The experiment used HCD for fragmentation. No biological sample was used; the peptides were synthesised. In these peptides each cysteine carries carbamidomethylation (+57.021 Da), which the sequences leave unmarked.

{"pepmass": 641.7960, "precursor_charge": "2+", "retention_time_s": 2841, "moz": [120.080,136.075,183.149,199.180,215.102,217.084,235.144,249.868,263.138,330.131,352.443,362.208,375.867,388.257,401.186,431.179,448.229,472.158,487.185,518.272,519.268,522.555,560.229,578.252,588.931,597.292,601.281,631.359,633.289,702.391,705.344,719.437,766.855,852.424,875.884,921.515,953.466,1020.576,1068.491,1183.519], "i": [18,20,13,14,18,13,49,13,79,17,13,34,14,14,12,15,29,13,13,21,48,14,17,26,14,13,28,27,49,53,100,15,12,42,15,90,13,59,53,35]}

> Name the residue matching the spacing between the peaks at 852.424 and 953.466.
The peaks are 101.042 apart, matching threonine (T) with residue mass 101.048.

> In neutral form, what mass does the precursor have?
Taking the proton mass 1.00728 off the m/z and then multiplying by 2 gives 1281.577 Da.

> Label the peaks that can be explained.
448.229 y3 +SWR; 519.268 y4 +A; 705.344 y5 +W; 852.424 y6 +F; 953.466 y7 +T; 1068.491 y8 +D; 1183.519 y9 +D; 215.102 b2 +VD; 330.131 b3 +D; 431.179 b4 +T; 578.252 b5 +F; 560.229 b5-H2O; 633.289 prec-NH3²⁺; 217.084 int DT; 120.080 imm F

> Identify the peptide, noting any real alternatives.
VDDTFWASWR (0.99)

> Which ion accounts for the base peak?
For m/z 705.344, the assignment is y5: the last 5 residues (WASWR), charge 1+.

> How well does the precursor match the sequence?
The calculated value is m/z 641.7962, and the resulting error is -0.3 ppm.